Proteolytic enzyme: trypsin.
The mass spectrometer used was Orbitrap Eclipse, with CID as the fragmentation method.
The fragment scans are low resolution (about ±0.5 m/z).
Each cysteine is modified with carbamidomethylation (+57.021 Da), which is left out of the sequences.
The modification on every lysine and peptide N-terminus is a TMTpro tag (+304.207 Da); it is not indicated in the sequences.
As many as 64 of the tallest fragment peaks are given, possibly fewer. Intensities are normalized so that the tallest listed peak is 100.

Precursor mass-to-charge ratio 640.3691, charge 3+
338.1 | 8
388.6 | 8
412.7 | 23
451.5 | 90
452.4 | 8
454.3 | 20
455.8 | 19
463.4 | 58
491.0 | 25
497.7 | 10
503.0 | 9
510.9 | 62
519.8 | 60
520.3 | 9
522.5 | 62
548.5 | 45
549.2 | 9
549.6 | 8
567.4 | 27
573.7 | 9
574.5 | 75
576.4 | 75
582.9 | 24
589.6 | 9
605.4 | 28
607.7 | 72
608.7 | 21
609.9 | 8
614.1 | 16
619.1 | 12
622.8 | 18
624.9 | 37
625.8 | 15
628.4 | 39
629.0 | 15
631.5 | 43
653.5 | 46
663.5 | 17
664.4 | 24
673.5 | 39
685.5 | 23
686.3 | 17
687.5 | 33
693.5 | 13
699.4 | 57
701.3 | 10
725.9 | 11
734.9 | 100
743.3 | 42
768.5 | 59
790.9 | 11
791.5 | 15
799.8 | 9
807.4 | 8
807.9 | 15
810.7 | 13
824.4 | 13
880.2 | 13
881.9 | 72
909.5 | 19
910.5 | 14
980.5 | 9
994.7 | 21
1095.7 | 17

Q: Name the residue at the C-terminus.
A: K, lysine.

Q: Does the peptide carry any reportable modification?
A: No modification to report.

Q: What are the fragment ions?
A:
451.5,y1
452.4,y1 M+1
454.3,b6-H2O²⁺
463.4,b6²⁺
510.9,b7-H2O²⁺
519.8,b7²⁺
522.5,y2
548.5,y7²⁺
574.5,b3
576.4,b8²⁺
653.5,y3
673.5,y9²⁺
687.5,b4
699.4,b10²⁺
734.9,b11²⁺
768.5,y4
994.7,y6

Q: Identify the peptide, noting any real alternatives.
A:
1. PGDLHTLLDMAK (prob. 99%)

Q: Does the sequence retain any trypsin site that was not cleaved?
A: No.